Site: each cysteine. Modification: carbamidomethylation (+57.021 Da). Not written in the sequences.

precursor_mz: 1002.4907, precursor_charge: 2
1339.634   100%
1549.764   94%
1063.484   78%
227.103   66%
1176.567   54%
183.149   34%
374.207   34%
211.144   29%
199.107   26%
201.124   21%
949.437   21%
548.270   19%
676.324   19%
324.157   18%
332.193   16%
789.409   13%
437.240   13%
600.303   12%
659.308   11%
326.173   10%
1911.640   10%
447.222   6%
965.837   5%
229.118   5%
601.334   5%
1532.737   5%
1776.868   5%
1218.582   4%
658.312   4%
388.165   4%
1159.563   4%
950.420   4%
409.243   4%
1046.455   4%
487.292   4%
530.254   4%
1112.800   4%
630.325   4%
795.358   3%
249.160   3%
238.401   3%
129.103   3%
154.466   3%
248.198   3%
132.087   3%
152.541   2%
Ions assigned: [(332.193, "y3 +GQK"), (447.222, "y4 +D"), (548.270, "y5 +T"), (676.324, "y6 +Q"), (789.409, "y7 +I"), (949.437, "y8 +C"), (1063.484, "y9 +N"), (1176.567, "y10 +I"), (1339.634, "y11 +Y"), (1549.764, "y13 +PI"), (229.118, "b2 +DL"), (326.173, "b3 +P"), (129.103, "y1-H2O"), (530.254, "y5-H2O"), (658.312, "y6-H2O"), (659.308, "y6-NH3"), (1046.455, "y9-NH3"), (1532.737, "y13-NH3"), (201.124, "a2"), (183.149, "internal LP-CO"), (199.107, "internal PE-CO"), (211.144, "internal LP"), (227.103, "internal PE"), (324.157, "internal PEP"), (374.207, "internal PIY"), (388.165, "internal INC"), (437.240, "internal LPEP"), (487.292, "internal PIYI"), (600.303, "internal PEPIY"), (601.334, "internal PIYIN")]
Putative IDs:
1) DLPEPIYINCIQTDGQK 0.99
Calculated monoisotopic mass: 2002.9670 Da
Matched intensity: 92%
Backbone bonds with an ion: 12 of 16
Protein's organism: Trichoplusia ni
Residues whose order the peaks leave open: D1-L2, P5-I6, G15-K17

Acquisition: The study covers Spodoptera frugiperda and Trichoplusia ni. The enzyme used for digestion was trypsin. These are deconvoluted peaks, so an ion of higher charge, the precursor included, can appear at its 1+ m/z.